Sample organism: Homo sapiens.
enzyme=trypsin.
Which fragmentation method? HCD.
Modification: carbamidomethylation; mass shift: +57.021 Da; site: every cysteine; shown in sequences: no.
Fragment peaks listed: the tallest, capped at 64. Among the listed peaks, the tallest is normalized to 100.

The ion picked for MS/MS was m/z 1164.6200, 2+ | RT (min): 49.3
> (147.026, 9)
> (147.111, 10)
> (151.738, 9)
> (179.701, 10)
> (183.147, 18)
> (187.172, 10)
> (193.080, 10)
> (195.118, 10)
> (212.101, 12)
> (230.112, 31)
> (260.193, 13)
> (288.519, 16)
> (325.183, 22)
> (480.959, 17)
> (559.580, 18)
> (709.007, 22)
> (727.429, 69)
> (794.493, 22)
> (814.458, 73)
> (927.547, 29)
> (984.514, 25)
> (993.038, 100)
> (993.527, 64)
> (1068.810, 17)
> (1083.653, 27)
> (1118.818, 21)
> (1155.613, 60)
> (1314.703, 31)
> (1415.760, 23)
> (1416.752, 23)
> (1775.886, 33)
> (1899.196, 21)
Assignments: 147.111 -> y1 +K | 260.193 -> y2 +L | 727.429 -> y6 | 814.458 -> y7 +S | 927.547 -> y8 +I | 1083.653 -> y10 +GV | 1314.703 -> y13 +GSS | 1415.760 -> y14 +T | 993.038 -> y20(2+) | 230.112 -> b2 +QT | 984.514 -> y20-NH3(2+) | 212.101 -> b2-H2O | 325.183 -> b3-H2O | 1155.613 -> parent-NH3(2+) | 1416.752 -> y14 M+1
Proposed sequence: QTLPISGSQTGSSGVISPQELLK as its M+1 isotope
How sure: possible, 50%
Could also be: QTLPISGSQ(deam)TGSSGVISPQELLK [unlikely, 35%]
Either deamidation, or the instrument picked a heavier isotope.
From protein: mRNA-decapping enzyme 1B (DCP1B, Q8IZD4)
Protein positions: 432-454
Protein's organism: Homo sapiens